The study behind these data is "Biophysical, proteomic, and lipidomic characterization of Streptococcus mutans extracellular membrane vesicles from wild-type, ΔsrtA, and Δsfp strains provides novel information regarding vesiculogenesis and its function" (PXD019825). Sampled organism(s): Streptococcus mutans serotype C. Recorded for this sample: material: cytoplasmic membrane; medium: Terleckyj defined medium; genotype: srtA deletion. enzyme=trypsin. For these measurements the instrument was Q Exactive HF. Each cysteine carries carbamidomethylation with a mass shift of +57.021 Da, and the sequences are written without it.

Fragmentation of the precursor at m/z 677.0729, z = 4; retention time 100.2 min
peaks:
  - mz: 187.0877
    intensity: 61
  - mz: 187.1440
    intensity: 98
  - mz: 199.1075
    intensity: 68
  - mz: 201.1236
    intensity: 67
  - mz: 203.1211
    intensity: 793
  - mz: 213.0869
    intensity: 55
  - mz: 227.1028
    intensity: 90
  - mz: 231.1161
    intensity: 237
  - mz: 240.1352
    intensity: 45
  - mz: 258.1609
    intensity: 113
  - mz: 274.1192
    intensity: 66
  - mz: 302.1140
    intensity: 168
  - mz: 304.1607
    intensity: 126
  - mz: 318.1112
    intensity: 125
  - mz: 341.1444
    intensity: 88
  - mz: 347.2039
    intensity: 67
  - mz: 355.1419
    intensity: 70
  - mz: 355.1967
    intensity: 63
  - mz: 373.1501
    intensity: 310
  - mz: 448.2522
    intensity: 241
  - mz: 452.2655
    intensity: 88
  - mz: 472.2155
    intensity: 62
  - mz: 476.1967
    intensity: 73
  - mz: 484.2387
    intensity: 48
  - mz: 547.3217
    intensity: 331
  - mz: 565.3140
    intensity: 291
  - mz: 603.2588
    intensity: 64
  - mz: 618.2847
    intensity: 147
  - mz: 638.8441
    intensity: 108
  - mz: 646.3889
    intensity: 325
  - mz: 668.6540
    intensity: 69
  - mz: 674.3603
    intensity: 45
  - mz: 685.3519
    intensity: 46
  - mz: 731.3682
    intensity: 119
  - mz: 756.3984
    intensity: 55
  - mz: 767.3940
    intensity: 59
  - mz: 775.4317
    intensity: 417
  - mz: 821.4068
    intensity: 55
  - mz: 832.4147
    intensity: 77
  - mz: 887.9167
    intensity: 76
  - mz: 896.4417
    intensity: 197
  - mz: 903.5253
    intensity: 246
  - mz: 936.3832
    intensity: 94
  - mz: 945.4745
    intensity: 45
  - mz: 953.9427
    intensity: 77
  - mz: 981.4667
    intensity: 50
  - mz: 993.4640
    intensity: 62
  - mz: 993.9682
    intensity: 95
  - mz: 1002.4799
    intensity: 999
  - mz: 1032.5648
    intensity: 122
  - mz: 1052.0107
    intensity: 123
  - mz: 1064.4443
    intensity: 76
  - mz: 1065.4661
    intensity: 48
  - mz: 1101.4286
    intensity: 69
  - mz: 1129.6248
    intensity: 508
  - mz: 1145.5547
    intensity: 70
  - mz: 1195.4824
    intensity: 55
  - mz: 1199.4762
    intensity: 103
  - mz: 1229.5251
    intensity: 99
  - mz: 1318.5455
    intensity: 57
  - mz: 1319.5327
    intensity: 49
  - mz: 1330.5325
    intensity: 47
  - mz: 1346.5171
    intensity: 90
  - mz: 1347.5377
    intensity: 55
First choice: VMADWVPDQMYAFPEKEVVTATR plus a sodium ion in place of a proton (+21.982 Da), site not determined
Conf.: 0.90
Protein: Glucosyltransferase-I (gtfB, P08987); Position in protein: 926-948; Taxon: Streptococcus mutans
Peak labels: [(347.2039, "y3"), (448.2522, "y4"), (547.3217, "y5"), (646.3889, "y6"), (775.4317, "y7"), (903.5253, "y8"), (452.2655, "y8(2+)"), (1032.5648, "y9"), (1129.6248, "y10"), (565.3140, "y10(2+)"), (638.8441, "y11(2+)"), (674.3603, "y12(2+)"), (821.4068, "y14(2+)"), (953.9427, "y16(2+)"), (1002.4799, "y17(2+)"), (668.6540, "y17(3+)"), (1052.0107, "y18(2+)"), (231.1161, "b2"), (603.2588, "b5"), (936.3832, "b8"), (1064.4443, "b9"), (1195.4824, "b10"), (993.4640, "y17-H2O(2+)"), (993.9682, "y17-NH3(2+)"), (203.1211, "a2"), (199.1075, "internal-PE-CO"), (201.1236, "internal-VT"), (227.1028, "internal-PE"), (274.1192, "internal-DW-CO"), (302.1140, "internal-DW"), (318.1112, "internal-MAD"), (355.1967, "internal-PEK"), (373.1501, "internal-ADW"), (472.2155, "internal-ADWV"), (484.2387, "internal-PEKE")]